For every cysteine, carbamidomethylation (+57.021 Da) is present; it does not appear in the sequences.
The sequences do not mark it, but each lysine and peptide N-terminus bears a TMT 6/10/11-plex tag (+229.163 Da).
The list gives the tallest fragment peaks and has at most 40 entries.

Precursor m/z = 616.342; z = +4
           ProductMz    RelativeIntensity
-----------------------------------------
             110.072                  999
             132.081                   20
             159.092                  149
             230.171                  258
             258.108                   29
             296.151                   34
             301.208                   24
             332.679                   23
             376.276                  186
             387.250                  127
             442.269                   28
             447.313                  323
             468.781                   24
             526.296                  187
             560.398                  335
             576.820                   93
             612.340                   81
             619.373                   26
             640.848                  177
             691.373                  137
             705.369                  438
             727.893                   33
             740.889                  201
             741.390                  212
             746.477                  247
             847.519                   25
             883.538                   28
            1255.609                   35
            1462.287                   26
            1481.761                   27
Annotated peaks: y1 +K (376.28) | y2 +A (447.31) | y3 +L (560.40) | y4 +W (746.48) | y5 +H (883.54) | y5++ (442.27) | b1 +A (301.21) | b3++ +KD (387.25) | b4++ +Y (468.78) | b5++ +D (526.30) | b6++ +T (576.82) | b7++ +A (612.34) | b8++ +G (640.85) | b9++ +E (705.37) | b10++ +A (740.89) | internal-AGE (258.11) | Imm-H (110.07) | Imm-W (159.09) | cleaved tag (230.17) | b10++ 13C (741.39)
Ranked matches:
1. AKDYDTAGEAVHWLAK, confident
Molecular formula: C104[13C]12H179N24[15N]3O31
Intensity explained: 91%
Cleavages seen: 14 of 15
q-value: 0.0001
Precursor neutral mass: 2461.339 Da

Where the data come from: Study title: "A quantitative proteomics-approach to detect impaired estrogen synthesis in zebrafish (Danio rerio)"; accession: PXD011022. The sample analysed here came from Danio rerio. The sample: material: liver; time: 21 days exposure. Protease for the digest: trypsin. Instrument of acquisition: Q Exactive.